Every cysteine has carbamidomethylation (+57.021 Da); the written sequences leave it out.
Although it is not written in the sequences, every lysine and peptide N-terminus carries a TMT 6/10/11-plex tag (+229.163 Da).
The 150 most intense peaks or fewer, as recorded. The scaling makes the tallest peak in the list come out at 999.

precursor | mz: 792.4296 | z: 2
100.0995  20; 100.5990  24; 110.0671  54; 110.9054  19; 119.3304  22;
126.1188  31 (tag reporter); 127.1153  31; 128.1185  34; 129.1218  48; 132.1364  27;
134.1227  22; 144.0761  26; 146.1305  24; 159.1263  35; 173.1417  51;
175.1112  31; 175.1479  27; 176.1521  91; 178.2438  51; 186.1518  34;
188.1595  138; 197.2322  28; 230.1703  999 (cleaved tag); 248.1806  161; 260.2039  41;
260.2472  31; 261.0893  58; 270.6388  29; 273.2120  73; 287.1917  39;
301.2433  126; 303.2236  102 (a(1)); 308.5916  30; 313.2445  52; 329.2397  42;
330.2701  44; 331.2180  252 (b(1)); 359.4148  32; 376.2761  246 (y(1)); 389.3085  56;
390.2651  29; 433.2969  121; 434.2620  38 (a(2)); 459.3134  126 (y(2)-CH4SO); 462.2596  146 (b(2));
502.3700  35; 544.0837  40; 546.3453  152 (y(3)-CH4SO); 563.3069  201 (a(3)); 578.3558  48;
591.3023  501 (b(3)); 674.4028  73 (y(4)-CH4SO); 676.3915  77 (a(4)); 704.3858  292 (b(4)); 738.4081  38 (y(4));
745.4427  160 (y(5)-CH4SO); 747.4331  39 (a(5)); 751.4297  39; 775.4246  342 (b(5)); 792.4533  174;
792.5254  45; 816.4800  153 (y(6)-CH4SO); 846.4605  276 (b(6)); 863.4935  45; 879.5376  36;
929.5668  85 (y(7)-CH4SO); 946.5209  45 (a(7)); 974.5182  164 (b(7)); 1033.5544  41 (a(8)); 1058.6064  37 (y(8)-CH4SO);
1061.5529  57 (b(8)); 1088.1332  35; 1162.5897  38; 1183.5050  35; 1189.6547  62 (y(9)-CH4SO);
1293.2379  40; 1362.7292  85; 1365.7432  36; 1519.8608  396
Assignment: TMELAAQSM(+15.99)K - 99%
PTMs: oxidation on M9
Molecular formula: C61[13C]8H120N14[15N]2O21S2
Monoisotopic mass: 1582.8464 Da
Precursor mass error: -1.1 ppm
Share of listed intensity explained: 62%
Bond coverage: 9 of 9
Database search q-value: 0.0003
Neutral mass: 1582.845 Da

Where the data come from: Sampled organism(s): Homo sapiens. Sample conditions: material: secretome (cell culture supernatant). Protein cleavage by trypsin. The measurements were made on Q Exactive.